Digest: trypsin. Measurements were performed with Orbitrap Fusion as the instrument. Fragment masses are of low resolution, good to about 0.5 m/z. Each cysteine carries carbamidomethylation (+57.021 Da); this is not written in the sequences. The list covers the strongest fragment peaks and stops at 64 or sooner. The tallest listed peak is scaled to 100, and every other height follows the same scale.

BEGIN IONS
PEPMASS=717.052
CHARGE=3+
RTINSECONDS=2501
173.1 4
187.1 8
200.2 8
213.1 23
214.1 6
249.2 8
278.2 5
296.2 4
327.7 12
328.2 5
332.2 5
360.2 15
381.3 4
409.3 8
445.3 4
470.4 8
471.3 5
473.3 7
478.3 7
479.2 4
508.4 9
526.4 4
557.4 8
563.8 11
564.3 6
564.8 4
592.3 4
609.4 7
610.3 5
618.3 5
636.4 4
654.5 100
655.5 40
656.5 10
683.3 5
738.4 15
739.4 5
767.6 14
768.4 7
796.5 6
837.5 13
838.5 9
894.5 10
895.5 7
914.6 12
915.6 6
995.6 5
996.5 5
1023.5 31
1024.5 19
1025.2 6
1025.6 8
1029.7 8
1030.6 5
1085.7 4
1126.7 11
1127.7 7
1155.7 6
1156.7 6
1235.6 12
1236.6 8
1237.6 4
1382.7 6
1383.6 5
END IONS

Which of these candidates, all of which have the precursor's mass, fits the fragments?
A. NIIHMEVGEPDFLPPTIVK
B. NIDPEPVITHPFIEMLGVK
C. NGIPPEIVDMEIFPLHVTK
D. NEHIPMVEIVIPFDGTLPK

The answer is A. A count of matched b and y ions gives 19 for A, 1 for B, 1 for C and 2 for D.

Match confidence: confident, 99%
Fragment matches:
654.5	y6
655.5	y6 isotope
1023.5	b9
1024.5	b9 isotope
738.4	b6
767.6	y7
837.5	b7
1235.6	b11
914.6	y8
327.7	y6 2+
1126.7	y10
563.8	y10 2+
894.5	b8
838.5	b7 isotope
1236.6	b11 isotope
557.4	y5
200.2	a2
1029.7	y9
478.3	b4
895.5	b8 isotope
1127.7	y10 isotope
768.4	y7 isotope
609.4	b5
1382.7	b12
915.6	y8 isotope
618.3	b11 2+
1030.6	y9 isotope
1383.6	b12 isotope
636.4	y6-H2O
592.3	b5-NH3